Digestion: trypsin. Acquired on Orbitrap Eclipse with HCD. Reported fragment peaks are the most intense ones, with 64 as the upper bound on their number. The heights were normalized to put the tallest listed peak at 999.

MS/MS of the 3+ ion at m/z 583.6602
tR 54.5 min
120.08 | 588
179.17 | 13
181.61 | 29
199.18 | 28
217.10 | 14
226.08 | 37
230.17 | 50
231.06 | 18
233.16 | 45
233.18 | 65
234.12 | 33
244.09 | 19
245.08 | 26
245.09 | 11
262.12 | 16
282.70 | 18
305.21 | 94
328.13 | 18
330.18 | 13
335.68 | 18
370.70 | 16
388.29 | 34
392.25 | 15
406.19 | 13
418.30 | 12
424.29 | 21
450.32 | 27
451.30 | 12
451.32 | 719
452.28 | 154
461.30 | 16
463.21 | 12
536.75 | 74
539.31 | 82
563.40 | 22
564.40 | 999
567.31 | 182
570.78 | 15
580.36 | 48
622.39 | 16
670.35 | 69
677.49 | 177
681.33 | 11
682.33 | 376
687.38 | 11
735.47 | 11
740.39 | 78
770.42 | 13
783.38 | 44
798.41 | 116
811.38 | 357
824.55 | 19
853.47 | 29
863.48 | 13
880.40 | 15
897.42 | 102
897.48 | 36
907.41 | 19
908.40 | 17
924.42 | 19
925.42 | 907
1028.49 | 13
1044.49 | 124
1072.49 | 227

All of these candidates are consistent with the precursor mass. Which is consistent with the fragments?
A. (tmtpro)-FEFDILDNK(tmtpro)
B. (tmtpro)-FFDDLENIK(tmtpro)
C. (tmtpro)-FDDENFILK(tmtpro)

Final answer: C, (tmtpro)-FDDENFILK(tmtpro).

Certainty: high
Fragment annotation:
m/z 120.08: Imm-F
m/z 226.08: int EN-H2O
m/z 231.06: int DD
m/z 234.12: int NF-CO
m/z 244.09: int EN
m/z 245.08: int DE
m/z 262.12: int NF
m/z 282.70: y(2) 2+
m/z 305.21: whole tag
m/z 424.29: a(1)
m/z 451.32: y(1)
m/z 452.28: b(1)
m/z 539.31: a(2)
m/z 564.40: y(2)
m/z 567.31: b(2)
m/z 677.49: y(3)
m/z 682.33: b(3)
m/z 783.38: a(4)
m/z 811.38: b(4)
m/z 824.55: y(4)
m/z 897.42: a(5)
m/z 907.41: b(5)-H2O
m/z 908.40: b(5)-NH3
m/z 925.42: b(5)
m/z 1044.49: a(6)
m/z 1072.49: b(6)